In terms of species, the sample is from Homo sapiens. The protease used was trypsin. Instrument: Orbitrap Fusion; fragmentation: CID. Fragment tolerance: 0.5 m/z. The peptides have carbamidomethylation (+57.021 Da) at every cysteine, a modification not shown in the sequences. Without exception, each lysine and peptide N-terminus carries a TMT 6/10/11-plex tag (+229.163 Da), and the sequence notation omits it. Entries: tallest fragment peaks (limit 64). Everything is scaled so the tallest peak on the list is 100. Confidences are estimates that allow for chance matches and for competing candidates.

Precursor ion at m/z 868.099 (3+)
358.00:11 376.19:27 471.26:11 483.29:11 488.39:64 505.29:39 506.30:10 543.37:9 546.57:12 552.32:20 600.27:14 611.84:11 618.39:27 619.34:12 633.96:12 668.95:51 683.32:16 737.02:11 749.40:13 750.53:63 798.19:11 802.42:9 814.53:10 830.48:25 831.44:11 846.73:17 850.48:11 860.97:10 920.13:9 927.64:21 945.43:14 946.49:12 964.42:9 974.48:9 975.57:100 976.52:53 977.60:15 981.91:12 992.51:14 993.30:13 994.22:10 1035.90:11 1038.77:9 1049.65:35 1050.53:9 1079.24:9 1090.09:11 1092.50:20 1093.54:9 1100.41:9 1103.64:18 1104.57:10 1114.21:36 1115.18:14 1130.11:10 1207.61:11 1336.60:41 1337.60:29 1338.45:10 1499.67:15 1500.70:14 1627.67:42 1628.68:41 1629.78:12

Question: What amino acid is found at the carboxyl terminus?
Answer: Lysine (K)

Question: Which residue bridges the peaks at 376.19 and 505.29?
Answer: The spacing of 129.10 matches glutamate (E), whose residue mass is 129.04.

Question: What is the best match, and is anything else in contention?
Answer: GPVEAFDFDEYQPEMLEK
Confidence: 99%

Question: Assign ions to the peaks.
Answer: 376.19: y(1) +K | 505.29: y(2) +E | 618.39: y(3) +L | 749.40: y(4) +M | 975.57: y(6) +PE | 488.39: y(6)(2+) | 1103.64: y(7) +Q | 552.32: y(7)(2+) | 633.96: y(8)(2+) +Y | 483.29: b(3) +GPV | 683.32: b(5) +EA | 830.48: b(6) +F | 945.43: b(7) +D | 1092.50: b(8) +F | 1207.61: b(9) +D | 1336.60: b(10) +E | 668.95: b(10)(2+) | 1499.67: b(11) +Y | 750.53: b(11)(2+) | 1627.67: b(12) +Q | 814.53: b(12)(2+) | 927.64: b(14)(2+) +PE | 1049.65: b(16)(2+) +ML | 1114.21: b(17)(2+) +E | 802.42: a(6) | 506.30: y(2)+i | 619.34: y(3)+i | 831.44: b(6)+i | 976.52: y(6)+i | 1093.54: b(8)+i | 1104.57: y(7)+i | 1337.60: b(10)+i | 1500.70: b(11)+i | 1628.68: b(12)+i

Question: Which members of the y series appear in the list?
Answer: y1, y2, y3, y4, y6, y7 and y8.

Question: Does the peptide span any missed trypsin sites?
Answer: No missed cleavages.

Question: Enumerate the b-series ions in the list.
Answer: b3, b5, b6, b7, b8, b9, b10, b11, b12, b14, b16 and b17.

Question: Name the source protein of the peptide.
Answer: Collagen alpha-3(VI) chain (COL6A3, P12111), residues 1896 to 1913.